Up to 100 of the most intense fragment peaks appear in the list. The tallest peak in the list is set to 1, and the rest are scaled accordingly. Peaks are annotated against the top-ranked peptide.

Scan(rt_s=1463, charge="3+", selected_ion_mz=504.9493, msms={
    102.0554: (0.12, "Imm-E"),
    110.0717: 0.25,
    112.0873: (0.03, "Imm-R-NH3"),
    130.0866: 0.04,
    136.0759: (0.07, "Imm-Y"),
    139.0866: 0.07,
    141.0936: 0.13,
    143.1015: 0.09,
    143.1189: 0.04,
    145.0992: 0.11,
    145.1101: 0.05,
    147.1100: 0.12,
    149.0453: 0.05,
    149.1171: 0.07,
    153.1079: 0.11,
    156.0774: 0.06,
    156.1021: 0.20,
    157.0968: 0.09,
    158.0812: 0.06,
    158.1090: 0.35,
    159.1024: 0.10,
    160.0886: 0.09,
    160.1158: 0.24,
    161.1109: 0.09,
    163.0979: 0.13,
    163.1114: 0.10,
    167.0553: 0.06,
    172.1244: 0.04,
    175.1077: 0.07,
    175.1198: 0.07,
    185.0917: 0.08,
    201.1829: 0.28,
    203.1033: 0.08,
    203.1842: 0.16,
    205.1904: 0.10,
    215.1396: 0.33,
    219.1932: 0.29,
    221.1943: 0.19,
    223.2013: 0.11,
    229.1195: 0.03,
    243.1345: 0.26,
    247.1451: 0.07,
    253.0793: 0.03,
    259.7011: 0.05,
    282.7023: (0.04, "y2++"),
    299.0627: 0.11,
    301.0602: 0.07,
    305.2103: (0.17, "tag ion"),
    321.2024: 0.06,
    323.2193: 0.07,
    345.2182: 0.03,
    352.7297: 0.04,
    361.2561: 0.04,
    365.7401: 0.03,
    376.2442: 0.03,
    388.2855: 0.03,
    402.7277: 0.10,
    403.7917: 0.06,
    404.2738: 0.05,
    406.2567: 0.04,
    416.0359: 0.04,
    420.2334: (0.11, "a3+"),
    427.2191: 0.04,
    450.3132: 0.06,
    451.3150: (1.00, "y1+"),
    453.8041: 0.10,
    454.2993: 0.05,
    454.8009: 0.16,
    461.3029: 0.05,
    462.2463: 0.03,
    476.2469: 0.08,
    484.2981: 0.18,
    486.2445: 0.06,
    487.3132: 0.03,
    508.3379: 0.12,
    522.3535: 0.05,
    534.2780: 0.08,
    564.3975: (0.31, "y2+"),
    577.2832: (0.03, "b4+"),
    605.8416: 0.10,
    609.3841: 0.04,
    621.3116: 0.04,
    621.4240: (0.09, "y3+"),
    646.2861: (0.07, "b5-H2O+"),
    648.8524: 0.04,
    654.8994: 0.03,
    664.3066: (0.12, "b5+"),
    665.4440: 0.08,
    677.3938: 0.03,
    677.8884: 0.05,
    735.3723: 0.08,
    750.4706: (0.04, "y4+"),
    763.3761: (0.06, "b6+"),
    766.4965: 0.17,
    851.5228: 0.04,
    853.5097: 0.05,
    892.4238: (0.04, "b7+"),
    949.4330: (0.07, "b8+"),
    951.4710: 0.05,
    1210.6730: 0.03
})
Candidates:
  YRQESVEGLK[+304.2054] (high)
Chemical formula: C59[13C]7H109N18[15N]O21; Precursor mass error: +0.7 ppm; Share of listed intensity explained: 24%; Backbone bonds with an ion: 6 of 9; Order not fixed by the main ion series: Y1-E4

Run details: The origin of the sample is Penaeus vannamei. Recorded for this sample: material: hepatopancreas; treatment: white spot syndrome virus infection; time: 12 h post infection. The digest was prepared with trypsin. For these measurements the instrument was Q Exactive HF.